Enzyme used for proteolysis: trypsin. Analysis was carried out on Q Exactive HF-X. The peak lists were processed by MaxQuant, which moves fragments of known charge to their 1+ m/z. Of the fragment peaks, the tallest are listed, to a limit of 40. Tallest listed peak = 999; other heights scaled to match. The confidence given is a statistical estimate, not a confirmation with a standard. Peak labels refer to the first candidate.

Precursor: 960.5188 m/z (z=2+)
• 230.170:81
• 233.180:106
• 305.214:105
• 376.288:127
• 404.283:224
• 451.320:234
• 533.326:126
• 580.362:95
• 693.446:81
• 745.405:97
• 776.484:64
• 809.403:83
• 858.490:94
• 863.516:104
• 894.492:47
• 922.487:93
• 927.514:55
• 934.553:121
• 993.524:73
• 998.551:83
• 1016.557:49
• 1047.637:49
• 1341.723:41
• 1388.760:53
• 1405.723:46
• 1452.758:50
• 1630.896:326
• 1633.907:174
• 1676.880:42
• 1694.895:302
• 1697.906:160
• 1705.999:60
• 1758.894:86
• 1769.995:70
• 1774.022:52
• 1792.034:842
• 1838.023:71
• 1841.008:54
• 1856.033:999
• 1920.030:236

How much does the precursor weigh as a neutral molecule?
From (m/z − 1.00728) × 2 we get 1919.023 Da.

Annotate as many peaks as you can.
{"305.214": "tag ion", "376.288": "a1+", "404.283": "b1+", "451.320": "y1+", "533.326": "b2+", "580.362": "y2+", "693.446": "y3+", "745.405": "b4-CH4SO+", "776.484": "y4-CH4SO+", "809.403": "b4+", "858.490": "b5-CH4SO+", "863.516": "y5-CH4SO+", "894.492": "a5+", "922.487": "b5+", "927.514": "y5+", "934.553": "y6-CH4SO+", "993.524": "b6+", "998.551": "y6+", "1016.557": "b7-CH4SO+", "1047.637": "y7-CH4SO+", "1405.723": "b10-CH4SO+", "1452.758": "y10-CH4SO+", "1920.030": "parent+"}

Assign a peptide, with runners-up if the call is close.
[TMTpro]-VEM[Oxidation]EIASM[Oxidation]LEK[TMTpro], very strong, 99%

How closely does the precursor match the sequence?
The error is -0.5 ppm relative to the theoretical m/z of 960.5193.